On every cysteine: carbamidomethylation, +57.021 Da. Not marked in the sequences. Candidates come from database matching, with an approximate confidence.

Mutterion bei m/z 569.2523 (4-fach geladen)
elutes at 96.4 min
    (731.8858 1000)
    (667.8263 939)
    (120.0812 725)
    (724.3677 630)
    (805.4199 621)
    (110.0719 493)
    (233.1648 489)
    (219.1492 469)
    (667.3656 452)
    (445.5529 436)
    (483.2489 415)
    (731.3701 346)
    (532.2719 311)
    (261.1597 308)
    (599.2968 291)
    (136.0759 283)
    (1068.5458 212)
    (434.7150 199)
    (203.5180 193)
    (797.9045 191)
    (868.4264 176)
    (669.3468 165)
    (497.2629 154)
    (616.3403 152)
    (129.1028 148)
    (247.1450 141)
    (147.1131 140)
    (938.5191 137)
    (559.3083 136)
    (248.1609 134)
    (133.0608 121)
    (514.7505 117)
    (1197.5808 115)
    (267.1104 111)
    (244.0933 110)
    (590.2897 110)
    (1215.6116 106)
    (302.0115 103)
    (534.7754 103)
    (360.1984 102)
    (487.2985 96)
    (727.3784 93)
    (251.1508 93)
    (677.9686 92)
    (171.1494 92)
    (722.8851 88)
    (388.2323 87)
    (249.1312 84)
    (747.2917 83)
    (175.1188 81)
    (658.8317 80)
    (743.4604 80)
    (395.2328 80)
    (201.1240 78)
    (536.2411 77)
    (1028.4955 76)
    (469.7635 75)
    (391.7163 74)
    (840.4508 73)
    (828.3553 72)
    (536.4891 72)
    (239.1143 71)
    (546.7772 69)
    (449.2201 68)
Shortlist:
1. DQFHTHEGYMMDLTAHQGR (prob. 90%)
Molecular formula: C96H140N30O31S2
Calculated mass: 2272.9742 Da
Share of listed intensity explained: 18%
Cleavages seen: 7 of 18
Taxon: Homo sapiens
Labelled peaks: 120.0812 (imm F); 110.0719 (imm H); 136.0759 (imm Y); 669.3468 (y6); 497.2629 (y4); 514.7505 (y9^2); 244.0933 (b2); 360.1984 (y3); 249.1312 (y4^2); 175.1188 (y1); 1028.4955 (y9); 391.7163 (y7^2)

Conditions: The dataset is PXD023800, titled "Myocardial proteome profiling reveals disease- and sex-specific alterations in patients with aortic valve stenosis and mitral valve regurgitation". organism=Homo sapiens. Sample conditions: run type: pooled QC; method: Q Exactive HF-X, label-free data-dependent acquisition, unfractionated. The protease used was trypsin. Method used for fragmentation: HCD.